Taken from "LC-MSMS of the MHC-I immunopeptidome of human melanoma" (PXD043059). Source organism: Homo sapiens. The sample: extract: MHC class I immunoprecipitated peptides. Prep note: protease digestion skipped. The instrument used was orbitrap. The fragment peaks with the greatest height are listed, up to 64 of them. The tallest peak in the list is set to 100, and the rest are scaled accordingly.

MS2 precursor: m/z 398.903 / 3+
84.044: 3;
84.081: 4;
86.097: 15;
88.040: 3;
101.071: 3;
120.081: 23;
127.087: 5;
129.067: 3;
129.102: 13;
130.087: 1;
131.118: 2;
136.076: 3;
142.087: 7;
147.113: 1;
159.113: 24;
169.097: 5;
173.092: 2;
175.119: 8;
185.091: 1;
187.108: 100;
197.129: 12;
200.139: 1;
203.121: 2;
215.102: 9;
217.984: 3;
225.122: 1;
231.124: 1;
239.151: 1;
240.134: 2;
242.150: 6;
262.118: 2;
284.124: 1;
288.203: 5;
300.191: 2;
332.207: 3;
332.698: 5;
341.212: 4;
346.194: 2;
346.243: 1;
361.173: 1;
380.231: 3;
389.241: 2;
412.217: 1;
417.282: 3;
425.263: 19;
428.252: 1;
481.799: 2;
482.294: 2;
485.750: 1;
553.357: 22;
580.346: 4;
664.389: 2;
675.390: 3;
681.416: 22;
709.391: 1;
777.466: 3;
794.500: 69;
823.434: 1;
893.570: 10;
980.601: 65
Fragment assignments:
y1 175.12
y2 288.20
y3 425.26
y4 553.36
y5 681.42
y5++ 341.21
y6 794.50
y7 893.57
y8 980.60
b2 215.10
y5-NH3 664.39
y5-NH3++ 332.70
y6-NH3++ 389.24
y8-H2O++ 481.80
y8-NH3++ 482.29
b3-H2O 284.12
a1 88.04
a2 187.11
LQ internal 242.15
SVL internal 300.19
SVLQ internal 428.25
immonium Q-NH3 84.04
immonium K-NH3 84.08
immonium L/I 86.10
immonium Q 101.07
Shortlist:
#1 DVSVLQKHLR (confidence 0.99)
Molecular formula: C52H91N17O15
Intensity explained: 73%
Bonds covered: 8 of 9
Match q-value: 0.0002
Measured neutral mass: 1193.687 Da